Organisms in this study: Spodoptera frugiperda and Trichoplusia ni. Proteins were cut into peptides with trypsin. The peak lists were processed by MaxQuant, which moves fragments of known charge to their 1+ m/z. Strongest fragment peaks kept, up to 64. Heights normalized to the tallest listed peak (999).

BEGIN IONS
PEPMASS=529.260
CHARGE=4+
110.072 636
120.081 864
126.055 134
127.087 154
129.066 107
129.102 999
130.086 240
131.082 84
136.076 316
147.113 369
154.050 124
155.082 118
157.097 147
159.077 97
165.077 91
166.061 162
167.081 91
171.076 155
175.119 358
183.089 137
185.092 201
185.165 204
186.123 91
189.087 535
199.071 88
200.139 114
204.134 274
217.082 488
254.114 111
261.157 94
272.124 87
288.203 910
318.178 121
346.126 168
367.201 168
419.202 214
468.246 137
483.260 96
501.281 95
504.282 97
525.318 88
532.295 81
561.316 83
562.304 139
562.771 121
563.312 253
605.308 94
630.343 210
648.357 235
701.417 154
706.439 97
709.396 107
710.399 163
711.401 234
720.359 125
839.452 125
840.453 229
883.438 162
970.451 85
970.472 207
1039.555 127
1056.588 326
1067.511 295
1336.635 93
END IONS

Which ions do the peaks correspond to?
mz,ion
147.113,y1
204.134,y2
367.201,y3
468.246,y4
605.308,y5
720.359,y6
883.438,y7
970.451,y8
1067.511,y9
562.771,y10++
501.281,b5
648.357,b6
129.102,y1-H2O
130.086,y1-NH3
1336.635,y12-NH3
483.260,b5-H2O
630.343,b6-H2O
419.202,internal-PSSF
532.295,internal-PSSFL
110.072,imm(H)
120.081,imm(F)
136.076,imm(Y)

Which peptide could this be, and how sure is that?
KTPSSFLQTGPSYDHTYGK
Match probability: 99%

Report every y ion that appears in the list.
y1, y2, y3, y4, y5, y6, y7, y8, y9 and y10.

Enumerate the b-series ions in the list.
b5 and b6.

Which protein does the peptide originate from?
Uncharacterized protein LOC118280749 (LOC118280749, A0A9R0DJJ7, Spodoptera frugiperda), residues 167 to 185 (other genes whose proteins hold it: 3).

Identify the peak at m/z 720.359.
The peak at m/z 720.359 is assigned to y6, which represents the last 6 residues (DHTYGK), charge 1+.